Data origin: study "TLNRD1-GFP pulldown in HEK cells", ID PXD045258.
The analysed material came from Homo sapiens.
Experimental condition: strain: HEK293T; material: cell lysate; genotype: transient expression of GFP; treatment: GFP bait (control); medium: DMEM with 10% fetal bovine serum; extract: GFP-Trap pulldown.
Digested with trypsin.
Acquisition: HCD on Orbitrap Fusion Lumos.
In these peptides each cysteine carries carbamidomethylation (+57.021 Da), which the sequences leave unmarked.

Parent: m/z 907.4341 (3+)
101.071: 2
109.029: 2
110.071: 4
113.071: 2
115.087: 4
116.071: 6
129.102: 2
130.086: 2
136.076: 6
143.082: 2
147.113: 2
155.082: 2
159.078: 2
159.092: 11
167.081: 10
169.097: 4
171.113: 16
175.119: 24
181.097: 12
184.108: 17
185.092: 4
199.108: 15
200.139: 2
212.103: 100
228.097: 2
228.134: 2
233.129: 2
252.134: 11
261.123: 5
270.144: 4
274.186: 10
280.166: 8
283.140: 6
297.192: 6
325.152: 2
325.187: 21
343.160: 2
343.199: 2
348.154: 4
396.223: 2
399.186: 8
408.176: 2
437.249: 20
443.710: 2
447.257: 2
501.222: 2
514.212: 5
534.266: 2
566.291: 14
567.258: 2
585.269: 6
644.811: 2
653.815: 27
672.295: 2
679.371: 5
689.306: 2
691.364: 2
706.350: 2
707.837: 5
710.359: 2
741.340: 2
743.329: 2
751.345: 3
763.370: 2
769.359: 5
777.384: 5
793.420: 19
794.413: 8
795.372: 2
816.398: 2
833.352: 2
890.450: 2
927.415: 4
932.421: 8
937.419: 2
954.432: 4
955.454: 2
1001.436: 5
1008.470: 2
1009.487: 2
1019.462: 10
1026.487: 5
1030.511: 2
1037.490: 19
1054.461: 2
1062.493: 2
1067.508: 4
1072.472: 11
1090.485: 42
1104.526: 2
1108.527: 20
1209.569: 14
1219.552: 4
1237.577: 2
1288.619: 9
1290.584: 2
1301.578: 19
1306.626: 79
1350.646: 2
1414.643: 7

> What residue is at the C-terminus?
R (arginine).

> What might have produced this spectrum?
YPSPPM[+15.9949]GSVSAPNLPTAEDNLEYVR (high, 99%)

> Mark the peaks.
- 136.08: Imm-Y
- 159.08: int SA
- 167.08: int PS-H2O
- 169.10: int AP
- 171.11: int PT-CO
- 175.12: y1+
- 181.10: int PT-H2O
- 184.11: int PN-CO
- 185.09: int PS
- 199.11: int PT
- 200.14: int NL-CO
- 212.10: int PN
- 228.13: int NL
- 233.13: a2+
- 252.13: int PTA-H2O
- 261.12: b2+
- 270.14: int PTA
- 274.19: y2+
- 283.14: int APN
- 325.19: int PNL
- 343.16: int DNL
- 348.15: b3+
- 396.22: int APNL
- 399.19: int PTAE
- 437.25: y3+
- 514.21: int PTAED
- 566.29: y4+
- 585.27: int PPM[+15.9949]GSV
- 644.81: y11-H2O++
- 653.82: y11++
- 679.37: y5+
- 689.31: b6+
- 710.36: y12++
- 793.42: y6+
- 833.35: b8+
- 890.45: y7-H2O+
- 932.42: b9+
- 955.45: b10-CH4SO+
- 1001.44: b10-H2O+
- 1019.46: b10+
- 1026.49: b11-CH4SO+
- 1037.49: y8+
- 1062.49: a11+
- 1072.47: b11-H2O+
- 1090.49: b11+
- 1108.53: y9+
- 1209.57: y10+
- 1237.58: b13-CH4SO+
- 1288.62: y11-H2O+
- 1301.58: b13+
- 1306.63: y11+
- 1414.64: b14+

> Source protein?
Crk-like protein (CRKL, P46109), residues 105 to 129.

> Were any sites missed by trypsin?
Zero.

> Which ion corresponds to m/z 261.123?
You are looking at b2+ at m/z 261.123, which corresponds to the first 2 residues (YP), charge 1+.